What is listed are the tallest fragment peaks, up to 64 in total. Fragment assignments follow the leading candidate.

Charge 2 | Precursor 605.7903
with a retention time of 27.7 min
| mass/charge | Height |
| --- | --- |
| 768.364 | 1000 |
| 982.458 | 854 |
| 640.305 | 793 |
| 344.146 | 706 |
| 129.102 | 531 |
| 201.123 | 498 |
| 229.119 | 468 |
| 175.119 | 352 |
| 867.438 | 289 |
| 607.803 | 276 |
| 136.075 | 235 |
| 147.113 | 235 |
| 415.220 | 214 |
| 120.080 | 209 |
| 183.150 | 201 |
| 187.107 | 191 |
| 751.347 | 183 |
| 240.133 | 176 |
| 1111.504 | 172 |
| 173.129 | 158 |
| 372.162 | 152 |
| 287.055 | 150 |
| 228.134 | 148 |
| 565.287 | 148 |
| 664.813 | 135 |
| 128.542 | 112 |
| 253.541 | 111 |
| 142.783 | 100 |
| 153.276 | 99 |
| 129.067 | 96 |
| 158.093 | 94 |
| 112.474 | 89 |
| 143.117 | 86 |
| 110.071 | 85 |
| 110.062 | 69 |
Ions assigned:
Imm-F: 120.080
y1-NH3: 158.093
y1: 175.119
a2: 201.123
int VQ: 228.134
b2: 229.119
b3: 344.146
y6: 640.305
y7: 768.364
y8: 867.438
y9: 982.458
y10: 1111.504
What it could be:
#1 VEDVQGSFSSR | very strong, 99%
Calculated monoisotopic mass: 1209.5626 Da | Mass error: +2.9 ppm | Cleavages seen: 6 of 10 | Order taken from the database: G6-S10

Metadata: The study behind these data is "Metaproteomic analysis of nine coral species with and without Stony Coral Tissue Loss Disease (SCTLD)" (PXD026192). Metaproteomic survey of the coral holobiont in nine reef-building coral species sampled as apparently healthy colonies or colonies with Stony Coral Tissue Loss Disease (SCTLD), to find molecular traits of disease progression shared across species. The runs here cover six species. Sample details: organism: Pseudodiploria strigosa; material: coral nubbin (tissue with skeleton). The protease used was trypsin. Instrument = Orbitrap Fusion Lumos.